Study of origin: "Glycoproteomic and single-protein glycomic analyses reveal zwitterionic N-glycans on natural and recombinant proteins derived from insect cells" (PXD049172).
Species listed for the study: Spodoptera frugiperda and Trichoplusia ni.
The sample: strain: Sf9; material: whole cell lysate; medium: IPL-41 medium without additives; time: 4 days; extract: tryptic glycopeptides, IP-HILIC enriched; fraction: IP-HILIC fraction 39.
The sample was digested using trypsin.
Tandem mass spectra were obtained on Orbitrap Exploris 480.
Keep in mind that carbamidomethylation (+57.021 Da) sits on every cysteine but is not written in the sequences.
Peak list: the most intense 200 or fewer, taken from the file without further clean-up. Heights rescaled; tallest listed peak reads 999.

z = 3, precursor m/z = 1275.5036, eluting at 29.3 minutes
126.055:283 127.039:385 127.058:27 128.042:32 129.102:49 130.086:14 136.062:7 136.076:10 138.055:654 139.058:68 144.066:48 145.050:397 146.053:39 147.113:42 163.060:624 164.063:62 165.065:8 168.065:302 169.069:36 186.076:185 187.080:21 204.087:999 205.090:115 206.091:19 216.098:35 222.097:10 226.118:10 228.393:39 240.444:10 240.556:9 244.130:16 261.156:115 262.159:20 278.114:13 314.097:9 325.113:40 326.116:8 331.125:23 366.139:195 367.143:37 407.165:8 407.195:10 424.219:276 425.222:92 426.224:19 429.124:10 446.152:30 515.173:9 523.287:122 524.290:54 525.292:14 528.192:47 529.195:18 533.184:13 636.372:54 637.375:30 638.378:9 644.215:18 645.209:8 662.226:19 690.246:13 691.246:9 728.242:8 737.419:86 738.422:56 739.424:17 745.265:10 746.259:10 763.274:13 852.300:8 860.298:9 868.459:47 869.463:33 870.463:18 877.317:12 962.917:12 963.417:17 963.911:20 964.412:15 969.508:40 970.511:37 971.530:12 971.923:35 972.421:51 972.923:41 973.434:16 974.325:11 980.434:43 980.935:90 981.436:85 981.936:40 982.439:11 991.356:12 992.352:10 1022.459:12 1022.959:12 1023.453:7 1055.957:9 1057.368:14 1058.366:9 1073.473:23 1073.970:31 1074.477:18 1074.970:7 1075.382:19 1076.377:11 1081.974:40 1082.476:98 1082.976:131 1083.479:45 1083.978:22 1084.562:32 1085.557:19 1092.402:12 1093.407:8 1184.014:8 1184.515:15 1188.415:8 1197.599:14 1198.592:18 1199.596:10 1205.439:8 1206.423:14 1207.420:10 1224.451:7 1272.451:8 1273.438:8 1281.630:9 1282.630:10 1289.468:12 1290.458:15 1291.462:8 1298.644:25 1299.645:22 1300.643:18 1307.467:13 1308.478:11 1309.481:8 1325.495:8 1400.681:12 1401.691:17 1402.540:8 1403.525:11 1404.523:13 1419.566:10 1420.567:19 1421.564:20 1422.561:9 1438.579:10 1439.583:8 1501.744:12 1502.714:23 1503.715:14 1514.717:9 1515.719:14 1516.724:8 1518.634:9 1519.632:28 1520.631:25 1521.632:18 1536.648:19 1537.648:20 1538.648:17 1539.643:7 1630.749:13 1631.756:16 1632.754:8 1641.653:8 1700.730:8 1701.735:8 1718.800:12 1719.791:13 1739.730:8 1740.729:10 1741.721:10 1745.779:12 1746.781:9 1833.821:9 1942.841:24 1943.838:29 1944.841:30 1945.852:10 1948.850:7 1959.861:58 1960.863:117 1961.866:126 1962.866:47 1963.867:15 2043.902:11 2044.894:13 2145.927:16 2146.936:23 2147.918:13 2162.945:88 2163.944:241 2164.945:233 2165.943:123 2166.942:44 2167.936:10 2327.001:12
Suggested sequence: TNDDSETN[Glycan:HexNAc2Hex9]NTMTLVYNK, 0.90
Modified residues: an N-glycan of composition HexNAc2Hex9 on N8
Mass error: +0.5 ppm
Explained intensity: 59%
Backbone bonds with an ion: 15 of 16
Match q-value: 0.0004
Neutral mass: 3823.489 Da
Fragment ions: 147.113 y1, 261.156 y2, 424.219 y3, 523.287 y4, 636.372 y5, 737.419 y6, 868.459 y7, 969.508 y8, 1197.599 y10, 1298.644 y11, 216.098 b2, 331.125 b3, 446.152 b4, 533.184 b5, 662.226 b6, 763.274 b7, 877.317 b8, 991.356 b9, 1092.402 b10, 1536.648 b14, 129.102 y1-H2O, 130.086 y1-NH3, 244.130 y2-NH3, 407.195 y3-NH3, 644.215 b6-H2O, 974.325 b9-NH3, 1075.382 b10-NH3, 1206.423 b11-NH3, 1307.467 b12-NH3, 1519.632 b14-NH3, 138.055 oxonium HexNAc fragment, 144.066 oxonium HexNAc fragment, 168.065 oxonium HexNAc-2H2O, 186.076 oxonium HexNAc-H2O, 204.087 oxonium HexNAc, 366.139 oxonium HexHexNAc, 528.192 oxonium Hex2HexNAc, 980.434 Y0(2+), 1081.974 Y1(2+), 1959.861 Y0, 2162.945 Y1, 278.114 int YN, 139.058 oxonium HexNAc fragment+i, 169.069 oxonium HexNAc-2H2O+i, 187.080 oxonium HexNAc-H2O+i, 205.090 oxonium HexNAc+i, 206.091 oxonium HexNAc+2i, 262.159 y2+i, 367.143 oxonium HexHexNAc+i, 425.222 y3+i, 426.224 y3+2i, 524.290 y4+i, 525.292 y4+2i, 529.195 oxonium Hex2HexNAc+i, 637.375 y5+i, 638.378 y5+2i, 738.422 y6+i, 739.424 y6+2i, 869.463 y7+i, 870.463 y7+2i, 970.511 y8+i, 980.935 Y0(2+)+i, 981.436 Y0(2+)+2i, 981.936 Y0(2+)+3i, 992.352 b9+i, 1076.377 b10-NH3+i, 1082.476 Y1(2+)+i, 1082.976 Y1(2+)+2i, 1083.479 Y1(2+)+3i, 1093.407 b10+i, 1198.592 y10+i, 1199.596 y10+2i, 1207.420 b11-NH3+i, 1299.645 y11+i, 1300.643 y11+2i, 1308.478 b12-NH3+i, 1309.481 b12-NH3+2i, 1520.631 b14-NH3+i, 1521.632 b14-NH3+2i, 1537.648 b14+i, 1538.648 b14+2i, 1539.643 b14+3i, 1960.863 Y0+i, 1961.866 Y0+2i, 1962.866 Y0+3i